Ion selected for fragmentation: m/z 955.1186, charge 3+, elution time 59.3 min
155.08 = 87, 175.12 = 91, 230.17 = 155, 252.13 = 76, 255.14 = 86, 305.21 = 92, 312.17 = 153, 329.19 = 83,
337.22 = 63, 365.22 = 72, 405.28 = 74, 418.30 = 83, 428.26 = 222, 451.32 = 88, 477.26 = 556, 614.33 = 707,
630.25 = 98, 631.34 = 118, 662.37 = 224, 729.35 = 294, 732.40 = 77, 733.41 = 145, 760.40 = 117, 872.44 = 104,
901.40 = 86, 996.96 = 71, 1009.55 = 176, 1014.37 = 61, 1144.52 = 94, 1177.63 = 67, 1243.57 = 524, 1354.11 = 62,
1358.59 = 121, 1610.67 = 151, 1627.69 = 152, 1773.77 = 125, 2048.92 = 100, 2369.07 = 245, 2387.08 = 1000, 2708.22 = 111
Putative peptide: [TMTpro]-GDPGPSGPPGIPGDDGERGDDGEVGPR
Confidence: 99%
Runners-up: none close
Modified residues: a TMTpro tag on the N-terminus; Chemical formula: C112[13C]7H184N34[15N]2O46; Precursor mass error: -0.0 ppm; Share of listed intensity explained: 73%; Source protein: Collagen alpha-1(V) chain (Col5a1, O88207); Position in protein: 646-672; Taxon: Mus musculus; Order taken from the database: G1-D2, P3-G4, P5-S6, P8-I11, P12-D14, G16-R18, G19-D20, G22-E23, G25-P26
Marked peaks: 155.08: internal PG, 175.12: y1, 252.13: internal PGP, 255.14: y2-NH3, 305.21: tag ion, 312.17: y3-NH3, 329.19: y3, 365.22: internal PPGI, 428.26: y4, 477.26: b2, 614.33: y6, 631.34: b4, 729.35: y7, 872.44: b7, 901.40: y9, 1243.57: y12, 1358.59: y13, 1610.67: y16-NH3, 1627.69: y16, 2048.92: y21, 2369.07: y25-H2O, 2387.08: y25

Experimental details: organism=Mus musculus. Conditions of this sample: material: chondrocytes; extract: total protein (unenriched); fraction: 06. Enzyme used for proteolysis: trypsin. Data were collected on Orbitrap Fusion Lumos.